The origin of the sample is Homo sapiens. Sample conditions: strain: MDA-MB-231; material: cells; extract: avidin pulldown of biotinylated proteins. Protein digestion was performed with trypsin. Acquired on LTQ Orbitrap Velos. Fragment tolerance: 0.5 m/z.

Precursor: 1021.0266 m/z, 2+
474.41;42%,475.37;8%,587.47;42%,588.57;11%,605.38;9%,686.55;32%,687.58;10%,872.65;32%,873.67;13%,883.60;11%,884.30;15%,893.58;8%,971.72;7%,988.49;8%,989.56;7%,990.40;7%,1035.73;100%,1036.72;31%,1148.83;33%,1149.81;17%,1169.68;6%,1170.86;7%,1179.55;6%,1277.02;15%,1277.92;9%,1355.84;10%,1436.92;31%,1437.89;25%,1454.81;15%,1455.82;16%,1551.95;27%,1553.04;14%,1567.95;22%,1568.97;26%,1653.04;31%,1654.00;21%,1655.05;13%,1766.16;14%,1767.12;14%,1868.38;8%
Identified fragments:
- y(4), 474.41
- y(6), 686.55
- y(7), 872.65
- y(8), 1035.73
- y(9), 1148.83
- y(10), 1277.02
- y(11), 1436.92
- y(12), 1551.95
- y(13), 1653.04
- y(14), 1766.16
- y(14)^2, 883.60
- b(5), 605.38
- b(7), 893.58
- b(9), 1169.68
- b(10), 1355.84
- b(11), 1454.81
- b(12), 1567.95
- b(8)-H2O, 988.49
- y(5) or b(5)-H2O, 587.47
- y(4) 13C, 475.37
- y(6) 13C, 687.58
- y(7) 13C, 873.67
- y(8) 13C, 1036.72
- y(9) 13C, 1149.81
- y(10) 13C, 1277.92
- y(11) 13C, 1437.89
- b(11) 13C, 1455.82
- y(12) 13C, 1553.04
- b(12) 13C, 1568.97
- y(13) 13C, 1654.00
- y(14) 13C, 1767.12
Hits:
- FQLTDC(+57.02)QIYE(+57.02)VLSVIR (0.90)
Chemical formula: C91H145N23O28S
Monoisotopic mass: 2040.0350 Da
Organism: Homo sapiens
Stretches of unproven order: F1-Q2, S13-R16